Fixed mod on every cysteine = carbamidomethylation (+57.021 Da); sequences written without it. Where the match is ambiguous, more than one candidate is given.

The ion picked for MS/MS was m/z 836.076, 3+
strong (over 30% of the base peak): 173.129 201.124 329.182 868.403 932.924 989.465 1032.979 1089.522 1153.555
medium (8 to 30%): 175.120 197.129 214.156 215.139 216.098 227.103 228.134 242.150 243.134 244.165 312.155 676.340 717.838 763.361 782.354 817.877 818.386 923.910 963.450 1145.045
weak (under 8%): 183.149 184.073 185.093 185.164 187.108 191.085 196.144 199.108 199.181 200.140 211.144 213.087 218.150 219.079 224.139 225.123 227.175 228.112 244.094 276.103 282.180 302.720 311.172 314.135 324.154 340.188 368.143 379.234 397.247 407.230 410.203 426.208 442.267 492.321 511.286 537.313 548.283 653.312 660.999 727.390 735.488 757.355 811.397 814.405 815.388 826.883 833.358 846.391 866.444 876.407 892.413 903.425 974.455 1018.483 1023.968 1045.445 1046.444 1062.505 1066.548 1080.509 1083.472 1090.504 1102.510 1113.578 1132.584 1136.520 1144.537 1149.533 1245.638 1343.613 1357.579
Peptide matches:
1. TVQLSLETAEERADSAEQ(deam)CLVR (prob. 0.75)
Peak identities: y(18)++ = 1032.98 | a(2) = 173.13 | y(19)++ = 1089.52 | y(20)++ = 1153.56 | y(16)++ = 932.92 | b(3) = 329.18 | y(15)++ = 868.40 | y(17)++ = 989.47 | b(2) = 201.12 | y(20)-NH3++ = 1145.05 | y(8) = 963.45 | y(1) = 175.12 | QL-CO internal = 214.16 | y(14)++ M+1 = 818.39 | y(14)++ = 817.88 | y(12)++ = 717.84 | VQ internal = 228.13 | QL internal = 242.15 | LE-CO internal = 215.14 | y(16)-H2O++ = 923.91 | b(3)-NH3 = 312.16 | y(13)++ = 782.35 | LE internal = 243.13 | y(5) = 676.34 | y(20)-H2O++ = 1144.54 | y(18)-H2O++ = 1023.97 | b(3)-H2O = 311.17 | VQ-CO internal = 200.14 | y(11)++ = 653.31 | y(19)-H2O++ = 1080.51 | LE-H2O internal = 225.12 | b(4) = 442.27 | b(5)-H2O = 511.29 | y(10) = 1149.53

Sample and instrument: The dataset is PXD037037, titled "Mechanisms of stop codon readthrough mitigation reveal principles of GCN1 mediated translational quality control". Organisms in this study: Caenorhabditis elegans and Homo sapiens. The proteins were cleaved with trypsin. The mass spectrometer used was Q Exactive HF, with HCD as the fragmentation method.